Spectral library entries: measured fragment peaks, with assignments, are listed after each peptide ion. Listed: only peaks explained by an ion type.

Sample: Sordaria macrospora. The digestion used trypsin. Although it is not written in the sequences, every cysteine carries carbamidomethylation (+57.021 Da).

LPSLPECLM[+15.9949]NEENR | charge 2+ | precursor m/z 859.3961
mz:1307.535 | intensity:100.0 | id:y10 / mz:1243.538 | intensity:88.8 | id:y10-CH4SO / mz:298.176 | intensity:41.0 | id:b3 / mz:654.270 | intensity:35.3 | id:y10++ / mz:280.165 | intensity:34.8 | id:b3-H2O /
mz:383.265 | intensity:18.1 | id:a4 / mz:802.854 | intensity:15.0 | id:y13++ / mz:1507.653 | intensity:13.1 | id:y12 / mz:411.260 | intensity:12.2 | id:b4 / mz:827.399 | intensity:12.1 | id:precursor-CH4SO++ /
mz:1081.440 | intensity:11.5 | id:y8 / mz:393.249 | intensity:11.5 | id:b4-H2O / mz:211.144 | intensity:11.1 | id:b2 / mz:622.272 | intensity:10.7 | id:y10-CH4SO++ / mz:710.813 | intensity:10.4 | id:y11++ /
mz:1443.650 | intensity:10.2 | id:y12-CH4SO / mz:183.149 | intensity:10.1 | id:a2 / mz:185.092 | intensity:9.1 | id:int PS / mz:1356.627 | intensity:8.7 | id:y11-CH4SO / mz:175.119 | intensity:7.2 | id:y1 /
mz:1210.475 | intensity:6.8 | id:y9 / mz:808.321 | intensity:6.7 | id:y6 / mz:921.417 | intensity:6.4 | id:y7 / mz:770.854 | intensity:6.2 | id:y13-CH4SO++ / mz:1420.613 | intensity:5.8 | id:y11 /
mz:289.162 | intensity:5.6 | id:y2 / mz:167.082 | intensity:5.5 | id:int PS-H2O / mz:661.291 | intensity:5.2 | id:y5 / mz:744.331 | intensity:5.0 | id:y6-CH4SO
Confidence: secure

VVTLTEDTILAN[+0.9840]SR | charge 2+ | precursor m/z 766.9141
mz:1120.546 | intensity:100.0 | id:y10 / mz:1334.674 | intensity:55.5 | id:y12 / mz:262.151 | intensity:49.9 | id:y2 / mz:1019.501 | intensity:49.1 | id:y9 / mz:890.455 | intensity:43.0 | id:y8 /
mz:171.149 | intensity:42.4 | id:a2 / mz:199.144 | intensity:35.4 | id:b2 / mz:1233.630 | intensity:29.4 | id:y11 / mz:775.431 | intensity:27.6 | id:y7 / mz:300.192 | intensity:26.3 | id:b3 /
mz:282.181 | intensity:25.3 | id:b3-H2O / mz:561.298 | intensity:24.7 | id:y5 / mz:187.144 | intensity:24.5 | id:int TL-CO / mz:215.139 | intensity:14.6 | id:int TL / mz:448.215 | intensity:13.4 | id:y4 /
mz:674.383 | intensity:12.8 | id:y6 / mz:377.179 | intensity:9.9 | id:y3 / mz:395.266 | intensity:7.9 | id:b4-H2O / mz:1102.537 | intensity:6.5 | id:y10-H2O / mz:1001.482 | intensity:6.0 | id:y9-H2O /
mz:1316.668 | intensity:5.9 | id:y12-H2O / mz:201.123 | intensity:5.9 | id:int VT / mz:175.119 | intensity:5.8 | id:y1 / mz:316.187 | intensity:4.7 | id:int TLT / mz:298.175 | intensity:4.4 | id:int TLT-H2O /
mz:658.836 | intensity:4.3 | id:y12-H2O++ / mz:296.196 | intensity:3.6 | id:int VTL-H2O / mz:231.098 | intensity:3.5 | id:int TE / mz:346.125 | intensity:3.0 | id:int TED / mz:197.129 | intensity:2.9 | id:int TL-H2O /
mz:496.309 | intensity:2.8 | id:b5-H2O / mz:385.280 | intensity:2.5 | id:a4 / mz:413.276 | intensity:2.4 | id:b4 / mz:514.320 | intensity:2.4 | id:b5 / mz:203.102 | intensity:1.9 | id:int TE-CO /
mz:173.128 | intensity:1.9 | id:int VT-CO / mz:183.112 | intensity:1.9 | id:int VT-H2O / mz:551.772 | intensity:1.8 | id:y10-H2O++ / mz:314.206 | intensity:1.7 | id:int VTL
Confidence: secure

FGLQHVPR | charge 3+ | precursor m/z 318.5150
mz:120.081 | intensity:100.0 | id:Imm-F / mz:508.298 | intensity:26.1 | id:y4 / mz:272.171 | intensity:22.3 | id:y2 / mz:143.118 | intensity:19.4 | id:int GL-CO / mz:101.071 | intensity:11.9 | id:Imm-Q /
mz:636.354 | intensity:11.1 | id:y5 / mz:371.239 | intensity:11.0 | id:y3 / mz:110.071 | intensity:10.2 | id:Imm-H / mz:72.081 | intensity:10.0 | id:Imm-V / mz:175.119 | intensity:8.6 | id:y1 /
mz:403.736 | intensity:5.1 | id:y7++ / mz:70.065 | intensity:4.2 | id:Imm-P / mz:171.113 | intensity:4.0 | id:int GL / mz:619.332 | intensity:2.5 | id:y5-NH3 / mz:177.102 | intensity:2.3 | id:a2 /
mz:84.045 | intensity:2.0 | id:Imm-Q-NH3 / mz:436.233 | intensity:2.0 | id:int GLQH / mz:255.144 | intensity:2.0 | id:y2-NH3 / mz:205.099 | intensity:1.4 | id:b2 / mz:254.651 | intensity:1.0 | id:y4++
Confidence: secure

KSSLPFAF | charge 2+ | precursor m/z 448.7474
mz:166.086 | intensity:100.0 | id:y1 / mz:120.081 | intensity:78.2 | id:Imm-F / mz:84.081 | intensity:23.2 | id:Imm-K-NH3 / mz:416.250 | intensity:19.8 | id:b4 / mz:237.123 | intensity:18.8 | id:y2 /
mz:660.372 | intensity:18.6 | id:b6 / mz:70.065 | intensity:15.1 | id:Imm-P / mz:316.165 | intensity:13.4 | id:int PFA / mz:245.128 | intensity:11.1 | id:int PF / mz:513.304 | intensity:8.9 | id:b5 /
mz:217.133 | intensity:7.9 | id:int PF-CO / mz:731.410 | intensity:7.5 | id:b7 / mz:398.240 | intensity:4.6 | id:b4-H2O / mz:481.244 | intensity:4.2 | id:y4 / mz:257.156 | intensity:3.9 | id:b5++ /
mz:642.359 | intensity:3.6 | id:b6-H2O / mz:495.289 | intensity:3.3 | id:b5-H2O / mz:713.398 | intensity:2.8 | id:b7-H2O / mz:219.113 | intensity:2.6 | id:y2-H2O / mz:388.255 | intensity:2.3 | id:a4 /
mz:445.246 | intensity:1.1 | id:int SLPF
Confidence: probable

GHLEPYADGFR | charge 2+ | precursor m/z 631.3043
mz:825.389 | intensity:100.0 | id:y7 / mz:195.087 | intensity:99.7 | id:b2 / mz:1067.516 | intensity:50.4 | id:y9 / mz:308.172 | intensity:47.5 | id:b3 / mz:954.432 | intensity:38.7 | id:y8 /
mz:379.208 | intensity:38.7 | id:y3 / mz:437.214 | intensity:20.6 | id:b4 / mz:167.093 | intensity:17.6 | id:a2 / mz:936.422 | intensity:8.6 | id:y8-H2O / mz:290.161 | intensity:8.2 | id:b3-H2O /
mz:175.119 | intensity:7.3 | id:y1 / mz:409.219 | intensity:6.1 | id:a4 / mz:110.071 | intensity:4.9 | id:Imm-H / mz:728.340 | intensity:3.6 | id:y6 / mz:808.361 | intensity:3.4 | id:y7-NH3 /
mz:362.186 | intensity:3.1 | id:y3-NH3 / mz:602.792 | intensity:2.8 | id:y10++ / mz:565.275 | intensity:2.8 | id:y5 / mz:447.188 | intensity:2.6 | id:int PYAD / mz:136.076 | intensity:2.5 | id:Imm-Y /
mz:251.151 | intensity:2.5 | id:int HL / mz:120.081 | intensity:2.4 | id:Imm-F / mz:280.176 | intensity:2.3 | id:a3 / mz:413.201 | intensity:1.8 | id:y7++ / mz:807.379 | intensity:1.7 | id:y7-H2O /
mz:223.155 | intensity:1.6 | id:int HL-CO / mz:494.234 | intensity:1.6 | id:y4
Confidence: secure